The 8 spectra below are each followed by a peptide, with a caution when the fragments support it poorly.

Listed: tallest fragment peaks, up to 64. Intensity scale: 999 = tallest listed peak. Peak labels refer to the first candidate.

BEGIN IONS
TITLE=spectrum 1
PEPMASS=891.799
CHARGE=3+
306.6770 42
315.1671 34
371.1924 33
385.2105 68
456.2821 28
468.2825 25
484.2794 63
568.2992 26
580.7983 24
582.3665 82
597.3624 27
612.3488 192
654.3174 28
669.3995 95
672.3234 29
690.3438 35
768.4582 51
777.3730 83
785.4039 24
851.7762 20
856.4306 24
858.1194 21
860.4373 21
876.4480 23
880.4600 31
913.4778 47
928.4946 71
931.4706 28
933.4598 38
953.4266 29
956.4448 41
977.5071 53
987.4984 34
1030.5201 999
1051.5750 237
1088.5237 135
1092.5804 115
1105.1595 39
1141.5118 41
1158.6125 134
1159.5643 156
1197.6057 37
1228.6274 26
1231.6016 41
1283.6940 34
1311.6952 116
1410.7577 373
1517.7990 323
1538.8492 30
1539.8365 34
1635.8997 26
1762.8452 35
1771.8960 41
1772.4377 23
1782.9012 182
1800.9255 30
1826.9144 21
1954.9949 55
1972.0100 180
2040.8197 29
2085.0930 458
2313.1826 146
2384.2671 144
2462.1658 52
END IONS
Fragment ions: no ion series assigned
ID: unknown

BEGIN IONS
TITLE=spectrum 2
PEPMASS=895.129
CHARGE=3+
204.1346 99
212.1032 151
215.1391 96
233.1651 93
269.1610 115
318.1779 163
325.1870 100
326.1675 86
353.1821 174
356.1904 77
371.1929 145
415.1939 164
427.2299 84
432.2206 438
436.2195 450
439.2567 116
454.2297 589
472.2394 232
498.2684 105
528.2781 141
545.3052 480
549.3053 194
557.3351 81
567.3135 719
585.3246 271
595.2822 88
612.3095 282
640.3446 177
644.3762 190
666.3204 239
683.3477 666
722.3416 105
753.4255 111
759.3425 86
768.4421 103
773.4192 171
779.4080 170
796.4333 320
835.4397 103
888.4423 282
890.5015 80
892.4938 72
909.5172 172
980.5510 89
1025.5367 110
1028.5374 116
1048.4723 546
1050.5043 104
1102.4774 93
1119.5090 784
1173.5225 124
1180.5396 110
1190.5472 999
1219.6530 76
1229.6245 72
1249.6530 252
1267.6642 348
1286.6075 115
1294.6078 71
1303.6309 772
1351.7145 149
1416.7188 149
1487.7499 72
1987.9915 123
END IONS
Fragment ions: no ion series assigned
ID: no peptide assigned

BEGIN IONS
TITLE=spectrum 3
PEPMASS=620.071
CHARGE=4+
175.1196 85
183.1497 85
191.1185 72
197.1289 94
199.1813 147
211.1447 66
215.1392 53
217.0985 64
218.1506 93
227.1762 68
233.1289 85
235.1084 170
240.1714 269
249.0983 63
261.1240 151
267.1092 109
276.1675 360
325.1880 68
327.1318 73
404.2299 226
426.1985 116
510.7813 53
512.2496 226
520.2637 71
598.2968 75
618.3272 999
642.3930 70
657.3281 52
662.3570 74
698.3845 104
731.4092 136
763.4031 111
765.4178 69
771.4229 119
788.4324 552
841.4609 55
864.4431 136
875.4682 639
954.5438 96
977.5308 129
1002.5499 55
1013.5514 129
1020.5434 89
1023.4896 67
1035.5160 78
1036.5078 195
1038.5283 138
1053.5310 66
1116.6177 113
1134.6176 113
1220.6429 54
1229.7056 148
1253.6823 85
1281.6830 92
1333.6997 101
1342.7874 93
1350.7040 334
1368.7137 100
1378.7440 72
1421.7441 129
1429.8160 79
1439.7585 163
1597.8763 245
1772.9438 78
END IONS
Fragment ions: 218.1506 y2 | 404.2299 y3 | 618.3272 y5 | 731.4092 y6 | 788.4324 y7 | 875.4682 y8 | 1038.5283 y9 | 1020.5434 y19^2 | 267.1092 b2 | 1134.6176 b10 | 1281.6830 b11 | 1368.7137 b12 | 1439.7585 b13 | 249.0983 b2-H2O | 1002.5499 b8-H2O | 1350.7040 b12-H2O | 1421.7441 b13-H2O | 1253.6823 a11 | 199.1813 II-CO internal | 217.0985 FS-H2O internal | 227.1762 II internal | 235.1084 FS internal
ID: EHK[+43.0058]PKMIIGGFSAYSGIVDWAK [0.50] / EHKPK[+43.0058]MIIGGFSAYSGIVDWAK [0.40]
The fragments leave the site open.

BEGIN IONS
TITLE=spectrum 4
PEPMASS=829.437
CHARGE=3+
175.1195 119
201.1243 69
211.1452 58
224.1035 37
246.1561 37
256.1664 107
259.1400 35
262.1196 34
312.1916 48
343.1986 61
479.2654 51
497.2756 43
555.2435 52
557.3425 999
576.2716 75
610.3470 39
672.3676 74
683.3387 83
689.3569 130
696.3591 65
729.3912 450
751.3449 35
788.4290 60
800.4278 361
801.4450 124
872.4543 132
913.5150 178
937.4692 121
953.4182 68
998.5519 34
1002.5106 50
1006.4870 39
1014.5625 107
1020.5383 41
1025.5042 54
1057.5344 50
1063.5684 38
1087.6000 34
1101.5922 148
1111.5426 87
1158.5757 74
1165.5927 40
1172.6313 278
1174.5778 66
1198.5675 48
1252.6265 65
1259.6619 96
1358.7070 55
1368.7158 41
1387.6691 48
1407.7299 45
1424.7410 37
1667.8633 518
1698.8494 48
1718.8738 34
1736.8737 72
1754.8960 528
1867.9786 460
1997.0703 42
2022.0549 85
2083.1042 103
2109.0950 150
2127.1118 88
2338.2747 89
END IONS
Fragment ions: 175.1195 y1 | 246.1561 y2 | 557.3425 y5 | 672.3676 y6 | 729.3912 y7 | 800.4278 y8 | 913.5150 y9 | 1014.5625 y10 | 256.1664 b3 | 343.1986 b4 | 1358.7070 b13 | 1368.7158 y14-NH3 | 201.1243 LS internal | 211.1452 PI internal | 312.1916 PIT internal
ID: AALSK[+57.0215]LSPEM[+15.9949]VSANTLAGDPITAR [0.50] / AALSKLSPE[+57.0215]M[+15.9949]VSANTLAGDPITAR [0.20]
The fragments leave the site open.

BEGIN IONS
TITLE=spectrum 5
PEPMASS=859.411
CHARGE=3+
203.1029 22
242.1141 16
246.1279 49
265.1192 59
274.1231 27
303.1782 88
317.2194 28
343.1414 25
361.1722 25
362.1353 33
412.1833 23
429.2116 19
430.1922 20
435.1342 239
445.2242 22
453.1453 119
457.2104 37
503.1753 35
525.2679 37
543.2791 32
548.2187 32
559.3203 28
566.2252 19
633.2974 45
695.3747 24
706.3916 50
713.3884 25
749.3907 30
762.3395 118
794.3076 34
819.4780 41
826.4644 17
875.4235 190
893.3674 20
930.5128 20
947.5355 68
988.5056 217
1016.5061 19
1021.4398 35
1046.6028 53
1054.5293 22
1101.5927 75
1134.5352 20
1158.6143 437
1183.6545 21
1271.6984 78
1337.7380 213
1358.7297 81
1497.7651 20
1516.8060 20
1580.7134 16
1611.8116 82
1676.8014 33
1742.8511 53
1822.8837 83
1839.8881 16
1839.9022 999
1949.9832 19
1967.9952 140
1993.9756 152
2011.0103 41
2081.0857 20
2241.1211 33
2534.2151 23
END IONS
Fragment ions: 317.2194 y3 | 559.3203 y5 | 706.3916 y6 | 819.4780 y7 | 947.5355 y8 | 1046.6028 y9 | 1183.6545 y10 | 1337.7380 y12 | 1497.7651 y13 | 749.3907 y13^2 | 1611.8116 y14 | 1742.8511 y15 | 1839.9022 y16 | 2011.0103 y17 | 453.1453 b3 | 566.2252 b4 | 930.5128 y8-NH3 | 1822.8837 y16-NH3 | 1993.9756 y17-NH3 | 435.1342 b3-H2O | 548.2187 b4-H2O | 265.1192 a2 | 246.1279 C[+57.0215]I-CO internal | 274.1231 C[+57.0215]I internal | 445.2242 C[+57.0215]IK[+43.0058] internal | 503.1753 PMNC[+57.0215] internal
ID: EYC[+57.0215]IK[+43.0058]PMNC[+57.0215]PGHVQIFNQGLK [0.90]
Mods: carbamidomethylation on C3, carbamylation on K5 and carbamidomethylation on C9
Cleavages seen: 14 of 20

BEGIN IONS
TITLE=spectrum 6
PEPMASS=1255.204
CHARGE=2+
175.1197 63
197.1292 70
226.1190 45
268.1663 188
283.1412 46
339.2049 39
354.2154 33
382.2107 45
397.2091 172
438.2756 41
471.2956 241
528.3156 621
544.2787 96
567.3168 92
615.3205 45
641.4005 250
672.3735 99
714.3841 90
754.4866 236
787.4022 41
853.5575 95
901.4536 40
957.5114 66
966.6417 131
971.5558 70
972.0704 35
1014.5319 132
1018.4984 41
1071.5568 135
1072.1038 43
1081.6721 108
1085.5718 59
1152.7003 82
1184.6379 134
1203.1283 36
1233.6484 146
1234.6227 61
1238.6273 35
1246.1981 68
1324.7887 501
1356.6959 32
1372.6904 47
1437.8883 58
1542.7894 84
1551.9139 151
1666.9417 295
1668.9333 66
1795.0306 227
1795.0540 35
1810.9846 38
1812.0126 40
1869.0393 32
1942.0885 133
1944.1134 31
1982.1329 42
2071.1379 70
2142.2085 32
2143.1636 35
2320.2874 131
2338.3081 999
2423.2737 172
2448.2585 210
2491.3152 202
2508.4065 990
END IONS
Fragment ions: 471.2956 y4 | 528.3156 y5 | 641.4005 y6 | 754.4866 y7 | 853.5575 y8 | 966.6417 y9 | 1081.6721 y10 | 1152.7003 y11 | 1324.7887 y13 | 1437.8883 y14 | 1551.9139 y15 | 1666.9417 y16 | 1795.0306 y17 | 1942.0885 y18 | 971.5558 y18^2 | 2071.1379 y19 | 2142.2085 y20 | 2338.3081 y22 | 268.1663 b3 | 438.2756 b5 | 567.3168 b6 | 714.3841 b7 | 957.5114 b9 | 1071.5568 b10 | 1184.6379 b11 | 1542.7894 b15 | 2320.2874 y22-H2O | 1238.6273 b12-NH3 | 1246.1981 prec-NH3^2 | 2508.4065 prec | 197.1292 VP internal | 226.1190 PQ internal | 283.1412 GPQ internal | 382.2107 GPQV internal | 397.2091 PVAE internal | 544.2787 PVAEF internal | 672.3735 PVAEFK internal
ID: AVPVAEFKDNIATADIVLLGPQVK at M+1 [0.99]
Mods: none
Cleavages seen: 18 of 23

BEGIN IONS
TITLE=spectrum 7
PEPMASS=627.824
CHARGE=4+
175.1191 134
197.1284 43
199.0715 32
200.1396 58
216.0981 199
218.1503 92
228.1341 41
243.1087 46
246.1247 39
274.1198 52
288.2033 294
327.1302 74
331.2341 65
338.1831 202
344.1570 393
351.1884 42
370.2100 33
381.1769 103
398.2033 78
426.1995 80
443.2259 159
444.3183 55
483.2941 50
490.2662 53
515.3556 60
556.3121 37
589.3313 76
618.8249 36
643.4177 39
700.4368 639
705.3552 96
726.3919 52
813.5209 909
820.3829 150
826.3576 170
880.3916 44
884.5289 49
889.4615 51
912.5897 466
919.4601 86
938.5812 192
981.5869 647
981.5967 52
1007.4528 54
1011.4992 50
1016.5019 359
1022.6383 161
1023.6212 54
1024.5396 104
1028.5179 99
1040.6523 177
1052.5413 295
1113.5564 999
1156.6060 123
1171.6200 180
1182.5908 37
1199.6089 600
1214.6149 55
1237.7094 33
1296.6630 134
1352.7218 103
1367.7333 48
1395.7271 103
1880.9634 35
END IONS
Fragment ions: 175.1191 y1 | 288.2033 y2 | 705.3552 y6 | 820.3829 y7 | 1016.5019 y9 | 1113.5564 y10 | 351.1884 b3 | 1052.5413 b10 | 1199.6089 b11 | 1296.6630 b12 | 1395.7271 b13 | 1182.5908 b11-NH3 | 1024.5396 a10 | 1171.6200 a11 | 1367.7333 a13
ID: GHRPGVK[+43.0058]GGYFPVPPVDSSQDIR [0.85]
Mods: carbamylation on K7
Cleavages seen: 10 of 22

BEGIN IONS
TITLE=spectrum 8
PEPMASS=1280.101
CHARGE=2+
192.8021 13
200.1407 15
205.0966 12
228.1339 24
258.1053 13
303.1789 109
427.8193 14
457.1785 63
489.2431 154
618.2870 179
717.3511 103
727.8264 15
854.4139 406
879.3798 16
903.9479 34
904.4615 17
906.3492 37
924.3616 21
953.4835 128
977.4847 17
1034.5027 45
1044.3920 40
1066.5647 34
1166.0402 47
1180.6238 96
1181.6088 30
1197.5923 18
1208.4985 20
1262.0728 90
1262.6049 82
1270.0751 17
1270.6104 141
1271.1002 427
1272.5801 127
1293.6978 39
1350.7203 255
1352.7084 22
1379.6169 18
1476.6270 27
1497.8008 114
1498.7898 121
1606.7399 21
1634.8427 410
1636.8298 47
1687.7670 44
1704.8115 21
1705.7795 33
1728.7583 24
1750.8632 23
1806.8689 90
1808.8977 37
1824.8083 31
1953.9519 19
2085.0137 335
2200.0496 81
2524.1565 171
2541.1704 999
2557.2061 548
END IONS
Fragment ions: 303.1789 y2 | 489.2431 y4 | 618.2870 y5 | 717.3511 y6 | 854.4139 y7 | 953.4835 y8 | 1066.5647 y9 | 1180.6238 y10 | 1293.6978 y11 | 1350.7203 y12 | 1497.8008 y13 | 1634.8427 y14 | 1806.8689 y16 | 903.9479 y16^2 | 1953.9519 y17 | 977.4847 y17^2 | 2085.0137 y18 | 2200.0496 y19 | 1166.0402 y20^2 | 228.1339 b2 | 924.3616 b8 | 1208.4985 b10 | 1704.8115 b15 | 1034.5027 y18-NH3^2 | 457.1785 b4-NH3 | 906.3492 b8-H2O | 1044.3920 b9-NH3 | 1687.7670 b15-NH3 | 1824.8083 b16-NH3 | 200.1407 a2 | 1270.6104 prec-H2O^2 | 1271.1002 prec-NH3^2 | 205.0966 FG internal
ID: QVMDMFGDHFGLNIVHVEGEQR at M+1 [0.99]
Mods: none
Cleavages seen: 17 of 21
Protein match: GMP synthase [glutamine-hydrolyzing] (guaA, A0A411IPQ4)

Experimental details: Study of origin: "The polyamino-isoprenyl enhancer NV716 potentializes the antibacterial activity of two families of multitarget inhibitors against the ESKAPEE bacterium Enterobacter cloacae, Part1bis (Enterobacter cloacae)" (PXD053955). Taxon: Enterobacter cloacae. Protease: trypsin. Instrument: Q Exactive Plus. Fragment peaks have been charge-reduced to 1+ wherever their charge could be determined.